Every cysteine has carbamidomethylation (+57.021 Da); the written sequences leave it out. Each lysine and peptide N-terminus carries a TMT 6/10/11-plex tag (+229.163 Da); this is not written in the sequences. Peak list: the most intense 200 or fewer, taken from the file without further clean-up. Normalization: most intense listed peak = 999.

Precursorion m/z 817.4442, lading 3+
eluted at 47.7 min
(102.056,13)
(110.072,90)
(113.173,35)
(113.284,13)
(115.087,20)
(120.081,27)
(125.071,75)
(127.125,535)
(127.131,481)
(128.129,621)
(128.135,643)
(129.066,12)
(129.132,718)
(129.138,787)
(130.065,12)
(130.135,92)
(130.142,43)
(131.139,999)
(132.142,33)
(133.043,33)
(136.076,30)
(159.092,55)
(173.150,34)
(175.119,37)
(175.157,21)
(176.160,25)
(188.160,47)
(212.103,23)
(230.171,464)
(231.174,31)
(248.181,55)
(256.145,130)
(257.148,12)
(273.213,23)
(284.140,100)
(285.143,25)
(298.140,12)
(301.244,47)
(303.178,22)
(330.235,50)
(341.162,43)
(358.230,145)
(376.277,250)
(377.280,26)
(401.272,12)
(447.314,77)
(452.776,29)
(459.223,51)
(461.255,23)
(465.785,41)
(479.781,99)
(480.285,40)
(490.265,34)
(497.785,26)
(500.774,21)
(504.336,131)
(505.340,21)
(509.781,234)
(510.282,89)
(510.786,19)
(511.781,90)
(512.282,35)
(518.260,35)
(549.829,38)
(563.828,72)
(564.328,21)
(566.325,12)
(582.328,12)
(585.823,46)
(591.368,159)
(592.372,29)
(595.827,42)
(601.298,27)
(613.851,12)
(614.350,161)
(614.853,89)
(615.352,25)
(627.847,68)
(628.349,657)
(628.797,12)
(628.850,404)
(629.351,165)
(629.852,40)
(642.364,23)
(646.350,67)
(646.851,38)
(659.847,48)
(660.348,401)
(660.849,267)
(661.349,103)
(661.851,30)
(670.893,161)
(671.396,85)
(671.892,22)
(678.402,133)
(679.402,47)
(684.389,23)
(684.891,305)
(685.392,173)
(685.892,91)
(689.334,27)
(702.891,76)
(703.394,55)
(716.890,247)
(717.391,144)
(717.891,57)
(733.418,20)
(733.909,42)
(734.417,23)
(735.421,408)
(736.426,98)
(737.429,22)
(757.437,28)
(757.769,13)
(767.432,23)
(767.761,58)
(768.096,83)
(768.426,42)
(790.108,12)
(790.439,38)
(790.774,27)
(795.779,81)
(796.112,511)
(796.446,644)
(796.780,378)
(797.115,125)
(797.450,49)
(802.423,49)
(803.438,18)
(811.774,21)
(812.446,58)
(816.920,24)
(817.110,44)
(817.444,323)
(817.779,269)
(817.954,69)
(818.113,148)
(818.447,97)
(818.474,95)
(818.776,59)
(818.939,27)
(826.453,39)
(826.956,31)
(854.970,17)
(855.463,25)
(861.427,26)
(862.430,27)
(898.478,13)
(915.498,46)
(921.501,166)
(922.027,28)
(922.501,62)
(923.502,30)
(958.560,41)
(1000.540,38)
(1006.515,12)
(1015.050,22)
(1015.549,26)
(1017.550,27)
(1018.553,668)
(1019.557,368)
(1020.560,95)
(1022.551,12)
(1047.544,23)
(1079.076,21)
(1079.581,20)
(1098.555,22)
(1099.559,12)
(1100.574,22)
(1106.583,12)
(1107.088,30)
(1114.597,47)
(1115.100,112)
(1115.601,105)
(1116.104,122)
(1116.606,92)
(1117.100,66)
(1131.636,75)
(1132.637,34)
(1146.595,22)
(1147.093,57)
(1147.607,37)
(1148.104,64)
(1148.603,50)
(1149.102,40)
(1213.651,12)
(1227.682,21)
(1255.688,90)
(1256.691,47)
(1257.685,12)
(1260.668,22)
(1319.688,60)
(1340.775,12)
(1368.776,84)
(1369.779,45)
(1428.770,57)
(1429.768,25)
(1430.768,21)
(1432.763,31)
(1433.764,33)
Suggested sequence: QCM[+15.9949]KPAEIPWGSSGAK, 99%
Chemical formula: C99[13C]12H179N24[15N]3O30S2
Precursor mass error: +1.7 ppm
Matched intensity: 69%
Bond coverage: 13 of 15
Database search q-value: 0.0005
Observed mass: 2449.311 Da
Specificity: one end was not made by the enzyme
Order not fixed by the main ion series: M3-K4, P5-A6
Fragment ions: 102.056 = imm E, 127.125 = reporter, 127.131 = reporter, 128.129 = reporter, 128.135 = reporter, 129.066 = internal-GA, 129.132 = reporter, 129.138 = reporter, 130.135 = reporter, 130.142 = reporter, 131.139 = reporter, 132.142 = reporter isotope, 133.043 = imm C(cam), 159.092 = imm W, 230.171 = whole tag, 231.174 = whole tag isotope, 256.145 = internal-PW-CO, 257.148 = internal-PW-CO isotope, 284.140 = internal-PW, 285.143 = internal-PW isotope, 298.140 = internal-PAE, 330.235 = a(1), 341.162 = internal-PWG, 358.230 = b(1), 376.277 = y(1), 377.280 = y(1) isotope, 447.314 = y(2), 461.255 = y(7)^2+, 490.265 = a(2), 500.774 = y(8)-H2O^2+, 504.336 = y(3), 505.340 = y(3) isotope, 509.781 = y(8)^2+, 510.282 = y(8)^2+ isotope, 510.786 = y(8)^2+ 2nd isotope, 511.781 = b(4)^2+, 512.282 = b(4)^2+ isotope, 518.260 = b(2), 566.325 = y(9)^2+, 591.368 = y(4), 592.372 = y(4) isotope, 595.827 = b(6)^2+, 601.298 = b(3)-CH4SO, 660.348 = b(7)^2+, 660.849 = b(7)^2+ isotope, 661.349 = b(7)^2+ 2nd isotope, 661.851 = b(7)^2+ 3rd isotope, 678.402 = y(5), 679.402 = y(5) isotope, 716.890 = b(8)^2+, 717.391 = b(8)^2+ isotope, 717.891 = b(8)^2+ 2nd isotope, 735.421 = y(6), 736.426 = y(6) isotope, 737.429 = y(6) 2nd isotope, 796.112 = prec-CH4SO^3+, 796.446 = prec-CH4SO^3+ isotope, 796.780 = prec-CH4SO^3+ 2nd isotope, 797.115 = prec-CH4SO^3+ 3rd isotope, 811.774 = prec-NH3^3+, 817.444 = prec^3+, 817.779 = prec^3+ isotope, 818.113 = prec^3+ 2nd isotope, 818.447 = prec^3+ 3rd isotope, 921.501 = y(7), 922.501 = y(7) isotope, 923.502 = y(7) 2nd isotope, 958.560 = b(4)-CH4SO, 1000.540 = y(8)-H2O, 1018.553 = y(8), 1019.557 = y(8) isotope, 1020.560 = y(8) 2nd isotope, 1022.551 = b(4), 1131.636 = y(9), 1132.637 = y(9) isotope, 1255.688 = b(7)-CH4SO, 1256.691 = b(7)-CH4SO isotope, 1257.685 = b(7)-CH4SO 2nd isotope, 1319.688 = b(7), 1368.776 = b(8)-CH4SO, 1369.779 = b(8)-CH4SO isotope, 1428.770 = y(12), 1429.768 = y(12) isotope, 1430.768 = y(12) 2nd isotope, 1432.763 = b(8), 1433.764 = b(8) isotope

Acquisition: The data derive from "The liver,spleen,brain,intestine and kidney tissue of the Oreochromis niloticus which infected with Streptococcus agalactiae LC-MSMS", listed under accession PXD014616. The sample comes from Oreochromis niloticus niloticus. Sample conditions: fraction: 5. Protease for the digest: trypsin. Spectra were acquired by HCD fragmentation; the instrument was Q Exactive.